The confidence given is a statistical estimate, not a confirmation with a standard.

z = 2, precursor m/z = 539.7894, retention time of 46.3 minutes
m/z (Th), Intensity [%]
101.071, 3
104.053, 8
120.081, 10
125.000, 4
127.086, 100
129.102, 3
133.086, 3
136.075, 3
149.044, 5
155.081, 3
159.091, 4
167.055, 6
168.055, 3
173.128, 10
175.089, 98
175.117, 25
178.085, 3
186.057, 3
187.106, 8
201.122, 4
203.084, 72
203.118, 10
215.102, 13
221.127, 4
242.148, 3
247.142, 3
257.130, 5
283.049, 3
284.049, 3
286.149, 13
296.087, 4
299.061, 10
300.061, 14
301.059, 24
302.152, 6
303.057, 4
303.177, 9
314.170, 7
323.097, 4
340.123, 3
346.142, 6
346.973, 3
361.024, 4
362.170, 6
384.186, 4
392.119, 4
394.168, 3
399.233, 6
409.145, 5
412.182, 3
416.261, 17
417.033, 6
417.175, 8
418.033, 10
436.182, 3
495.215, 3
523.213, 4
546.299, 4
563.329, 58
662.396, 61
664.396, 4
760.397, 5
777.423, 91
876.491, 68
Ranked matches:
1. AMVDVFLQR (confident, 99%)
Calculated mass: 1077.5641 Da; Precursor error: +0.1 ppm; Cleavages seen: 7 of 8; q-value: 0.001; Order taken from the database: A1-M2
Fragment matches: 175.089: a2, 777.423: y6, 203.084: b2, 876.491: y7, 662.396: y5, 563.329: y4, 175.117: y1, 416.261: y3, 215.102: int. VD, 286.149: y2-NH3, 120.081: imm F, 303.177: y2, 187.106: int. VD-CO, 417.175: b4, 104.053: imm M, 314.170: int. VDV, 302.152: b3, 362.170: int. DVF, 346.142: int. MVD, 399.233: y3-NH3, 760.397: y6-NH3, 546.299: y4-NH3, 242.148: int. LQ, 101.071: imm Q, 247.142: int. VF

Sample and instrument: The proteins were cleaved with trypsin. Instrument | Q Exactive HF-X.